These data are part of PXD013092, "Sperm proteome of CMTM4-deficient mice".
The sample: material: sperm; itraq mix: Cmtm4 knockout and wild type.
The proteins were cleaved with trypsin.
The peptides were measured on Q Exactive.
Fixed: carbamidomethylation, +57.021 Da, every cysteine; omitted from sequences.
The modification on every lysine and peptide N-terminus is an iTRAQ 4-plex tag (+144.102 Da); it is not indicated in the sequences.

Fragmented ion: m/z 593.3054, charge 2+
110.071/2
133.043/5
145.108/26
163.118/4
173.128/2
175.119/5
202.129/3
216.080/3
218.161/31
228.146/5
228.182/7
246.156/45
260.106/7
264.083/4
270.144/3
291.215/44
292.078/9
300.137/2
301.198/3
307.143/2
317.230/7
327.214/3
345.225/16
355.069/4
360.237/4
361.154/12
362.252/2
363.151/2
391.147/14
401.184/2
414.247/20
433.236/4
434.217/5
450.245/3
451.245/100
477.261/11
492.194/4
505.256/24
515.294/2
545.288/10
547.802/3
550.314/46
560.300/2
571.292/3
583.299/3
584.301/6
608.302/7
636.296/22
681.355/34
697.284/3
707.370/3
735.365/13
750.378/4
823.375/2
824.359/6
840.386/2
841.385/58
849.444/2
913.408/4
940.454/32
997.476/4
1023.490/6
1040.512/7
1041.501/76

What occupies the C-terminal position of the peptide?
K = lysine.

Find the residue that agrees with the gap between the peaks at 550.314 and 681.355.
Delta = 131.041; match: methionine (M) (residue mass 131.040).

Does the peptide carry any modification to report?
No, nothing to report.

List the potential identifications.
TVCMVCK
How sure: secure, 99%

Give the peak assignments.
133.043 -> C(cam) immonium, 145.108 -> whole tag, 218.161 -> a1, 246.156 -> b1, 260.106 -> VC internal, 264.083 -> CM-CO internal, 291.215 -> y1, 292.078 -> CM internal, 317.230 -> a2, 327.214 -> b2-H2O, 345.225 -> b2, 391.147 -> VCM internal, 433.236 -> y2-H2O, 434.217 -> y2-NH3, 451.245 -> y2, 477.261 -> a3, 505.256 -> b3, 550.314 -> y3, 584.301 -> precursor-H2O^2+, 608.302 -> a4, 636.296 -> b4, 681.355 -> y4, 707.370 -> a5, 735.365 -> b5, 824.359 -> y5-NH3, 841.385 -> y5, 940.454 -> y6

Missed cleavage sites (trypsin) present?
There are none.